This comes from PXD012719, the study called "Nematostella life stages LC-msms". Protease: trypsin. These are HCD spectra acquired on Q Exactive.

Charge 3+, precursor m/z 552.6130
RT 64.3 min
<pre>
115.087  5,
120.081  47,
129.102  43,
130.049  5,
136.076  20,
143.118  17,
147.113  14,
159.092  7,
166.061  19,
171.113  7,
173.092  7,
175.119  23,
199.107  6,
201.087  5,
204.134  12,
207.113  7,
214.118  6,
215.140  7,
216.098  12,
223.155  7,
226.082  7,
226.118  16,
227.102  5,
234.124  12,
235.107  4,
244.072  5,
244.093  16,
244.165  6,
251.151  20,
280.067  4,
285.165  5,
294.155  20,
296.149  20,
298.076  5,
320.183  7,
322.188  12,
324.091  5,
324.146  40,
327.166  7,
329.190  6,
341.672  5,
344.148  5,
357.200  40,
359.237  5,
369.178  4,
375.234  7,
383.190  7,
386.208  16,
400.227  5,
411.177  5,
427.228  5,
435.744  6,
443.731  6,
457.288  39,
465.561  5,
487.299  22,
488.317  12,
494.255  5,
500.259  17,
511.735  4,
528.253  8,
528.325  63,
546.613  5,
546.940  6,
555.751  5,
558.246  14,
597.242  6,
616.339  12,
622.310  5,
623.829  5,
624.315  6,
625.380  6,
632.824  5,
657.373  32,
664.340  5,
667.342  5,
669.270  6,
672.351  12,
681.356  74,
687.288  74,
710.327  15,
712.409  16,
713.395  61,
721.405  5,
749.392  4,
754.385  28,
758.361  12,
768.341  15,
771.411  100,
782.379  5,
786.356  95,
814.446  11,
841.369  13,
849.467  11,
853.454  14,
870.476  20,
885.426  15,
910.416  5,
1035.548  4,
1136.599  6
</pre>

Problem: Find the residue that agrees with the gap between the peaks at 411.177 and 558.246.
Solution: The distance between the peaks is 147.069, which fits the residue mass of phenylalanine (F), 147.068.

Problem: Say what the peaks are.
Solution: 147.113: y1+, 244.165: y2+, 457.288: y4+, 528.325: y5+, 657.373: y6+, 329.190: y6++, 771.411: y7+, 386.208: y7++, 870.476: y8+, 435.744: y8++, 324.146: b2+, 411.177: b3+, 558.246: b4+, 687.288: b5+, 344.148: b5++, 786.356: b6+, 885.426: b7+, 129.102: y1-H2O+, 320.183: y6-H2O++, 754.385: y7-NH3+, 853.454: y8-NH3+, 427.228: y8-NH3++, 768.341: b6-H2O+, 555.751: b9-H2O++, 296.149: a2+, 758.361: a6+, 546.613: p-H2O+++, 546.940: p-NH3+++, 173.092: int(EA-CO), 201.087: int(EA), 207.113: int(SF-CO), 214.118: int(VN), 216.098: int(NE-CO), 226.082: int(NE-H2O), 235.107: int(SF), 244.093: int(NE), 285.165: int(AGR), 120.081: imm F, 159.092: imm W

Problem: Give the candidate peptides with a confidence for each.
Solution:
1. HWSFEVVNEAGRPK [99%]

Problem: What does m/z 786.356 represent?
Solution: m/z 786.356 corresponds to b6+, i.e. the first 6 residues (HWSFEV), charge 1+.

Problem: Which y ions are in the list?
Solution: y1, y2, y4, y5, y6, y7 and y8.

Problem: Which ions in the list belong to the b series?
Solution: b2, b3, b4, b5, b6 and b7.